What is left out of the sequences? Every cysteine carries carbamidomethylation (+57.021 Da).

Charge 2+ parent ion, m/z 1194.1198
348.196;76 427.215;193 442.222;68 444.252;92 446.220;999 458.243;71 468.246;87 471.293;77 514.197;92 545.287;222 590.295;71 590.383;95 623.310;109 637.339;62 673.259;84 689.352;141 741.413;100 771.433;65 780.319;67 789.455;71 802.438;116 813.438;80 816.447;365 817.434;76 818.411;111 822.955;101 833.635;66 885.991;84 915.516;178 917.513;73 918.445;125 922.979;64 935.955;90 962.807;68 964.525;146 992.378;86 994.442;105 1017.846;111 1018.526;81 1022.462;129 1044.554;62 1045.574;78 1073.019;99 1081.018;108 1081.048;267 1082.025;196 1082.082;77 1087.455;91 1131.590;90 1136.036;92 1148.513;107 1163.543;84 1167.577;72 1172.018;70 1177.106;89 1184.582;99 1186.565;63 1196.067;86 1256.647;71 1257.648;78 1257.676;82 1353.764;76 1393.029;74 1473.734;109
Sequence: LLPLDTYVESPAAVMELVPSDK
Chance of being right: 90%
Modified residues: none | Molecular formula: C108H175N23O35S | Error: -3.8 ppm | Share of listed intensity explained: 36% | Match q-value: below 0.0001 | Protein match: Fucose mutarotase (FUOM, A2VDF0) | Taxon: Homo sapiens | Observed mass: 2386.225 Da | Order not shown by the fragments: P3-Y7, P11-V14, M15-L17, P19-K22
Interpreted peaks: 446.220 (y(4)+) | 545.287 (y(5)+) | 918.445 (y(8)+) | 1256.647 (y(12)+) | 1081.048 (y(20)++) | 816.447 (b(7)+) | 915.516 (b(8)+) | 1044.554 (b(9)+) | 1131.590 (b(10)+) | 427.215 (internal PLDT) | 1257.648 (y(12)+ iso1)

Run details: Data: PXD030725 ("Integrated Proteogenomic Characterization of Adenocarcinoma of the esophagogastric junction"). organism=Homo sapiens. Proteolysis was carried out with trypsin. These spectra were measured on autoflex.